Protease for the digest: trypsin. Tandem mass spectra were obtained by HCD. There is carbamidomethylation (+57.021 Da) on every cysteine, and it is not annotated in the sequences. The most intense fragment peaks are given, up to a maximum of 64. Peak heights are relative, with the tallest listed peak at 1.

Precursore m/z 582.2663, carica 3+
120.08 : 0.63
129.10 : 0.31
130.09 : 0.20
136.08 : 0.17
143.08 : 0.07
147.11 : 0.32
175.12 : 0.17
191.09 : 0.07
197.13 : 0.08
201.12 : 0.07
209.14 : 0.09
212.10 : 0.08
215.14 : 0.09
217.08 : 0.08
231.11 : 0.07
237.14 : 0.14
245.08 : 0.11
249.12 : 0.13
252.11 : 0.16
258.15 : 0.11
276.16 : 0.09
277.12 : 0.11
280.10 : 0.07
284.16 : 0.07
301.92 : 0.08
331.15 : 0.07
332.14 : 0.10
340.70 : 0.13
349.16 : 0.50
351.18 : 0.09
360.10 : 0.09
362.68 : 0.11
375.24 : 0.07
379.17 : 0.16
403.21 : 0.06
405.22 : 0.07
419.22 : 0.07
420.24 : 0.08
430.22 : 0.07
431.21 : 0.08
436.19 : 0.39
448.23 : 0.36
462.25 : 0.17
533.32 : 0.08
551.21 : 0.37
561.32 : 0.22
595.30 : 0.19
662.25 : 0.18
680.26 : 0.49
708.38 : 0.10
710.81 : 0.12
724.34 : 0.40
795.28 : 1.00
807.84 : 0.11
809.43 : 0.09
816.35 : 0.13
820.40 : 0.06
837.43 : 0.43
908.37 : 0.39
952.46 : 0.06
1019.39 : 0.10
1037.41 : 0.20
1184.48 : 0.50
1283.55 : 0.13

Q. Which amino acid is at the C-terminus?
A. Lysine (K).

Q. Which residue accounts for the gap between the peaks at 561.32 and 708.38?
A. The gap equals 147.06 and corresponds to phenylalanine (F), which has a residue mass of 147.07.

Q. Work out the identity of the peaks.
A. 795.28 y6; 120.08 imm(F); 349.16 internal PNH; 1184.48 y9; 680.26 y5; 837.43 b7; 724.34 internal PNHVFE; 436.19 y3; 908.37 y7; 551.21 y4; 448.23 internal PNHV; 147.11 y1; 129.10 y1-18; 561.32 b5; 130.09 y1-17; 1037.41 y8; 595.30 internal PNHVF; 662.25 y5-18; 462.25 b4; 252.11 internal NH; 237.14 internal HV; 249.12 internal FE-28; 816.35 y13^2; 1283.55 y10; 710.81 y11^2; 807.84 y13-17^2; 277.12 internal FE; 258.15 y2-18; 245.08 internal DE; 1019.39 y8-18; 708.38 b6; 351.18 internal NHV; 276.16 y2; 809.43 a7; 209.14 internal HV-28; 360.10 internal DED; 212.10 internal PN; 217.08 internal DE-28; 533.32 a5; 419.22 b7^2; 820.40 b7-17

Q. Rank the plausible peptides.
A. IPNHVFEIDEDCEK
Estimated confidence: 0.99

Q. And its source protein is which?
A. Dedicator of cytokinesis protein 11 (DOCK11, Q5JSL3), residues 139 to 152.